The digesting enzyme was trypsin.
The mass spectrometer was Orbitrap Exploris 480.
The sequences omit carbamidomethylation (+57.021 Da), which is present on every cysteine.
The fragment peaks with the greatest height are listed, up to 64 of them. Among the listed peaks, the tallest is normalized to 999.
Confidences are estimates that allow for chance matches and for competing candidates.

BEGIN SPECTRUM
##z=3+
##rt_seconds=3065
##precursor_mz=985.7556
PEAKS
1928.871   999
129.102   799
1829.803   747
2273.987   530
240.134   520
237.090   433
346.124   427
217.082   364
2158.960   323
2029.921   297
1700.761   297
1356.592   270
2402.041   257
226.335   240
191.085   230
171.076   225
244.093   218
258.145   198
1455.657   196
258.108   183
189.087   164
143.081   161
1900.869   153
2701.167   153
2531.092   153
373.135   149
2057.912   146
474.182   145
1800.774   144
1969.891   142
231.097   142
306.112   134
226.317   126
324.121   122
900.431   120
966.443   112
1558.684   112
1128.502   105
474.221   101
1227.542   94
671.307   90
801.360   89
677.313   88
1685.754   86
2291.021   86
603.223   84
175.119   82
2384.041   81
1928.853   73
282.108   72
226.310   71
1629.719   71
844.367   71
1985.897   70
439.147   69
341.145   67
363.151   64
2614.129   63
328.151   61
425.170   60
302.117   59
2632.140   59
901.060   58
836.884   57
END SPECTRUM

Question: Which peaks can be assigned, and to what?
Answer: y2 +MS 237.090, y3 +S 324.121, y4 +T 425.170, b2 +SE 217.082, b3 +E 346.124, b4 +K 474.221, b7 +PET 801.360, b8 +V 900.431, b13 1558.684, b14 +A 1629.719, b15 +A 1700.761, b16 +E 1829.803, b17 +V 1928.871, b18 +T 2029.921, b19 +E 2158.960, b20 +D 2273.987, b21 +Q 2402.041, b22 +E 2531.092, b23 +T 2632.140, y3-H2O 306.112, b20-H2O++ 1128.502, b21-H2O 2384.041, b23-H2O 2614.129, b24-H2O 2701.167, a2 189.087, a17 1900.869, int. AA 143.081, int. ET 231.097, int. EK-H2O 240.134, int. DQ 244.093, int. QE 258.108, int. EK 258.145, int. PET 328.151, int. EDQ 373.135, int. TEDQ 474.182

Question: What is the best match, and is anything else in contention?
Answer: SEEKPETVEEEDRAAEVTEDQETSMS (99%)

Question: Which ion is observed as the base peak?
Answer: m/z 1928.871 = b17; the first 17 residues (SEEKPETVEEEDRAAEV), charge 1+.

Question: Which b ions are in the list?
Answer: b2, b3, b4, b7, b8, b13, b14, b15, b16, b17, b18, b19, b20, b21, b22 and b23.